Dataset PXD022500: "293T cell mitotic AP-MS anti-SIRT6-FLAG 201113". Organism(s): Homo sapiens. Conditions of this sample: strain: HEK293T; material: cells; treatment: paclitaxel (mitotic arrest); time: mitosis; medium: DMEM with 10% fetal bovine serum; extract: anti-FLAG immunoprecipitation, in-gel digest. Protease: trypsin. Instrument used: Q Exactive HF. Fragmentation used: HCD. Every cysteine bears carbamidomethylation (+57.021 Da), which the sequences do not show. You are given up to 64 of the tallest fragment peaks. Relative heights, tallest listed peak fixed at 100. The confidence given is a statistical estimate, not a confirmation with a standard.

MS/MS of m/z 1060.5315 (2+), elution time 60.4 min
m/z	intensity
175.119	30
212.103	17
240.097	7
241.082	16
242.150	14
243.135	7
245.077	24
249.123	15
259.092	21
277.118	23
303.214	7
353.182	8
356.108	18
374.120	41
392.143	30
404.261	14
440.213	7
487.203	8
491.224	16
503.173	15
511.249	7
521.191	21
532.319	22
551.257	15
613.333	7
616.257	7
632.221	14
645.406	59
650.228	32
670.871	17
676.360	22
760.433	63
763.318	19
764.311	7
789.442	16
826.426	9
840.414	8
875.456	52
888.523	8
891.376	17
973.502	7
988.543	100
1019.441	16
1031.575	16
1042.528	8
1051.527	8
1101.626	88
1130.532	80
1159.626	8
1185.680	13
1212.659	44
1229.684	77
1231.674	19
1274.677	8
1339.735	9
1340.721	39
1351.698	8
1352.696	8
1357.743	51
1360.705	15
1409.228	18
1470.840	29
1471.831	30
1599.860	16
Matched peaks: 175.119 is y_1, 303.214 is y_2, 404.261 is y_3, 532.319 is y_4, 645.406 is y_5, 760.433 is y_6, 875.456 is y_7, 988.543 is y_8, 1101.626 is y_9, 1229.684 is y_10, 1357.743 is y_11, 1470.840 is y_12, 1599.860 is y_13, 277.118 is b_2, 392.143 is b_3, 521.191 is b_4, 650.228 is b_5, 763.318 is b_6, 891.376 is b_7, 1019.441 is b_8, 1212.659 is y_10-NH3, 1339.735 is y_11-H2O, 1340.721 is y_11-NH3, 670.871 is y_11-NH3 2+, 503.173 is b_4-H2O, 632.221 is b_5-H2O, 249.123 is a_2, 1051.527 is precursor-H2O 2+, 241.082 is internal EE-H2O, 242.150 is internal LQ, 243.135 is internal EL, 245.077 is internal ED, 259.092 is internal EE, 356.108 is internal EDE-H2O, 374.120 is internal EDE, 487.203 is internal DEEL, 1471.831 is y_12 isotope
Putative peptide: FEDEELQQILDDIQTKR
Estimated confidence: 0.99
PTMs: none; Elemental formula: C91H146N24O34; Calculated mass: 2119.0433 Da; Precursor mass error: +2.4 ppm; Share of listed intensity explained: 75%; Bonds covered: 15 of 16; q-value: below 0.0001; Source protein: DNA-directed RNA polymerase II subunit RPB4 (POLR2D, O15514); Position in protein: 122-138; Order not fixed by the main ion series: F1-E2